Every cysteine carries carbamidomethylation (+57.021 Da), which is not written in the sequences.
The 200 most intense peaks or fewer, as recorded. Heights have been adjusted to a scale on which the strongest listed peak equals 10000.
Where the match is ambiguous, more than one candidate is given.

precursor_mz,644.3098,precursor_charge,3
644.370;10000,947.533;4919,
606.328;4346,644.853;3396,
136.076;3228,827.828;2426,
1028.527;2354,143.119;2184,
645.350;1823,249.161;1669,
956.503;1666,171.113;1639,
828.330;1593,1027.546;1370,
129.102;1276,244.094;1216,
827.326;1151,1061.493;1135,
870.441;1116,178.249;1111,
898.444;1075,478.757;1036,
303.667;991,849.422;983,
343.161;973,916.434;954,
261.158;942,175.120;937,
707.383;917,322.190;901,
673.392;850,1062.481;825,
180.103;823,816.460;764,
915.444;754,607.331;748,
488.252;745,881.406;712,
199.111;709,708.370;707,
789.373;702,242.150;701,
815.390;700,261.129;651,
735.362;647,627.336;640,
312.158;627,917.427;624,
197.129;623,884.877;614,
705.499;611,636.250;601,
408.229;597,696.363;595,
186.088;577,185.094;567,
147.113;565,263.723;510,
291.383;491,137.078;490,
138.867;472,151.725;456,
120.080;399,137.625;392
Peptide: GLANPSKDDYYTPTFNK (firm, 99%)
Modified residues: none; Formula: C87H127N21O29; Monoisotopic mass: 1929.9109 Da; Intensity explained: 29%; From protein: NADH dehydrogenase [ubiquinone] 1 beta subcomplex subunit 6 (ndub-6, Q23597); Residues: 180-196; Neutral mass: 1929.908 Da
Ions assigned: y1 at 147.113, y2 at 261.158, y3 at 408.229, y5 at 606.328, y5(2+) at 303.667, y6 at 707.383, y7 at 870.441, b2 at 171.113, b3 at 242.150, b9 at 898.444, b10 at 1061.493, y1-H2O at 129.102, b9-NH3 at 881.406, a2 at 143.119, imm(F) at 120.080, imm(Y) at 136.076, imm(Y) 13C at 137.078, y5 13C at 607.331

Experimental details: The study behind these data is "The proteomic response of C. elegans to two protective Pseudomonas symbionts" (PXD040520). Sample source (organism): Caenorhabditis elegans. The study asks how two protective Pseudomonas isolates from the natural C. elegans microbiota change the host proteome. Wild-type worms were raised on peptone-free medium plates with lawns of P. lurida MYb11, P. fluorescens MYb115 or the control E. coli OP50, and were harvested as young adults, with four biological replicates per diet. Sample details: material: whole body; genotype: wild type; treatment: Pseudomonas lurida MYb11; time: 12 h post L4 (young adult); medium: peptone-free medium plates. Digestion enzyme: trypsin. The mass spectrometer used was Orbitrap Fusion Lumos, with HCD as the fragmentation method.